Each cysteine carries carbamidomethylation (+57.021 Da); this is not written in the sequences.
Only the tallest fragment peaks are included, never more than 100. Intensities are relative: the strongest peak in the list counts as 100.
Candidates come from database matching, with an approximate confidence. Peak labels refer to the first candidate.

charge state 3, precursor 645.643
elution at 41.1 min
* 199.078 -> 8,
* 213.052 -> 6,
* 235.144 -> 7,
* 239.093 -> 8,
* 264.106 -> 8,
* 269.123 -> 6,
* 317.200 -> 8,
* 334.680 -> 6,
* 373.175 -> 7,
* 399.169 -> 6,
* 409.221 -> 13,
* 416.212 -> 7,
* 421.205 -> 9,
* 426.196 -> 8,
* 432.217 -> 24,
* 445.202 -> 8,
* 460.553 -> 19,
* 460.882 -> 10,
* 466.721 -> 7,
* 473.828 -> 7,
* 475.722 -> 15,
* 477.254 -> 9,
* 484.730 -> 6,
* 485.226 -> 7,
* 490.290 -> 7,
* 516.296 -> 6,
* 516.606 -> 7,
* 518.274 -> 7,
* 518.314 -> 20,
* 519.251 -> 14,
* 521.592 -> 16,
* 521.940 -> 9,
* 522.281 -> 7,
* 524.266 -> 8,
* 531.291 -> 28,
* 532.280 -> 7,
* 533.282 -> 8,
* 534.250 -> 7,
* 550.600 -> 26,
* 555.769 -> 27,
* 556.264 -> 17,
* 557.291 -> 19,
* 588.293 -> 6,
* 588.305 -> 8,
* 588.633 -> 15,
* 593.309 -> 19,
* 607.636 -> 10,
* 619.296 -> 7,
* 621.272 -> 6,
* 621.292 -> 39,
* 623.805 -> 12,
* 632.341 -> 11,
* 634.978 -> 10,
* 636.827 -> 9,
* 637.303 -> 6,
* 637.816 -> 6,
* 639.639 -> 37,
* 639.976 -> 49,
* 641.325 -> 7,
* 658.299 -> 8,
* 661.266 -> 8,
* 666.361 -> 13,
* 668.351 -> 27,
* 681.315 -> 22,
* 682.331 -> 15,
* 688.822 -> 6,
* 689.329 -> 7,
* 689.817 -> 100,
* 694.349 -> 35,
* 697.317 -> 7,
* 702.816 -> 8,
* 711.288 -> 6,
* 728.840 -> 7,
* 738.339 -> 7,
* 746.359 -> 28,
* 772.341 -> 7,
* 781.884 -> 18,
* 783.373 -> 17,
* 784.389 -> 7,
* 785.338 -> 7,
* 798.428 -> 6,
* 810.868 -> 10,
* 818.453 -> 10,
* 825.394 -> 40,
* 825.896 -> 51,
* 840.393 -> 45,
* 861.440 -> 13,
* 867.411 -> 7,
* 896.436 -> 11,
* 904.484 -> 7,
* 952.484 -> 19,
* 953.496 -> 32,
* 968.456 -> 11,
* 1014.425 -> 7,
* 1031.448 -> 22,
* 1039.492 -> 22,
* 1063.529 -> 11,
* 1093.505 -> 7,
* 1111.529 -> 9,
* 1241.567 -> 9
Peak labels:
432.217  y(4)
531.291  y(5)
668.351  y(6)
334.680  y(6)^2+
783.373  y(7)
840.393  y(8)
968.456  y(9)
484.730  y(9)^2+
1039.492  y(10)
555.769  y(11)^2+
1241.567  y(12)
621.292  y(12)^2+
689.817  y(13)^2+
746.359  y(14)^2+
781.884  y(15)^2+
550.600  y(16)^3+
588.293  y(17)^3+
373.175  b(4)
557.291  b(6)
694.349  b(7)
825.394  b(8)
896.436  b(9)
702.816  b(14)^2+
1093.505  y(11)-NH3
681.315  y(13)-NH3^2+
426.196  b(5)-H2O
475.722  b(10)-NH3^2+
666.361  a(7)
639.639  p-H2O^3+
639.976  p-NH3^3+
409.221  internal SALH
Peptide candidates:
1. N[Deamidated]GLSALHMAAQGDHVDAAR (80%)
2. another sequence or form (20%)

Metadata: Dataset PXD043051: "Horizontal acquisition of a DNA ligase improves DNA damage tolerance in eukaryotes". Sample origin: Adineta vaga. Conditions of this sample: material: whole animal soluble protein extract. The digestion used trypsin. Tandem mass spectra were obtained on timsTOF Pro.